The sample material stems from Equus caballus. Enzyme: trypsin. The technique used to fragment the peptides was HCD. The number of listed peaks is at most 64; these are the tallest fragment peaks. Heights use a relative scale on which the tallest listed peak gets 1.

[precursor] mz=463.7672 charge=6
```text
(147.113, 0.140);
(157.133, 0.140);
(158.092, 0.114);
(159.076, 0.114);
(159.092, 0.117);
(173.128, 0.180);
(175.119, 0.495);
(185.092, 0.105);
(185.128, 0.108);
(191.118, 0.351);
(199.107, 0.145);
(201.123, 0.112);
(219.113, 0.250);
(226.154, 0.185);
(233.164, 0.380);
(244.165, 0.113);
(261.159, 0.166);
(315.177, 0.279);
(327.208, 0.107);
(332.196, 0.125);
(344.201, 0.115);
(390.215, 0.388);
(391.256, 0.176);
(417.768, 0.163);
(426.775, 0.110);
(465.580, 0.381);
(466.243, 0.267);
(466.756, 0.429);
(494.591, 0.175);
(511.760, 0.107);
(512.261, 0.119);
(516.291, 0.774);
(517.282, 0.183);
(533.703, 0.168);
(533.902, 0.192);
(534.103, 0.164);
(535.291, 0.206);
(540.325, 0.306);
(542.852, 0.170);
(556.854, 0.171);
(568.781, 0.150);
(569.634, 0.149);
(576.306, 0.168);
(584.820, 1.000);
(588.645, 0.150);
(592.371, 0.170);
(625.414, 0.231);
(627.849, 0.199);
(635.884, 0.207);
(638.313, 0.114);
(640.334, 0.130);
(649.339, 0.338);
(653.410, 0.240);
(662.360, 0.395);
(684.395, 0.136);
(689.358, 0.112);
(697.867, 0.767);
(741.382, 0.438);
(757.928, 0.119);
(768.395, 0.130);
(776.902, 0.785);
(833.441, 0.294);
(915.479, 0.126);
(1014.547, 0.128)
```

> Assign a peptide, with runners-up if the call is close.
{"LSARPKLKAFLASPEHVNRPVFGSR": "99%"}

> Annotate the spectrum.
157.133 = internal-LA-28, 158.092 = y1-17, 159.076 = internal-SA, 173.128 = a2, 175.119 = y1, 185.092 = internal-SP, 185.128 = internal-LA, 191.118 = internal-AF-28, 201.123 = b2, 219.113 = internal-AF, 226.154 = internal-PK, 233.164 = internal-FL-28, 244.165 = a3, 261.159 = internal-FL, 315.177 = internal-SAR, 327.208 = b6^2, 332.196 = internal-AFL, 390.215 = y10^3, 465.580 = y12^3, 466.243 = y4, 466.756 = y8^2, 494.591 = y13^3, 516.291 = y9^2, 556.854 = b10^2, 576.306 = y10-17^2, 584.820 = y10^2, 625.414 = a6, 640.334 = y11-18^2, 649.339 = y11^2, 653.410 = b6, 662.360 = y6, 689.358 = y12-17^2, 697.867 = y12^2, 741.382 = y13^2, 768.395 = y14-17^2, 776.902 = y14^2, 833.441 = y15^2, 915.479 = y8-17, 1014.547 = y9-17

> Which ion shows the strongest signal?
Peak at m/z 584.820, assigned y10^2: the last 10 residues (HVNRPVFGSR), charge 2+.

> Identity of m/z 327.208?
m/z 327.208 is labelled b6^2, which refers to the first 6 residues (LSARPK), charge 2+.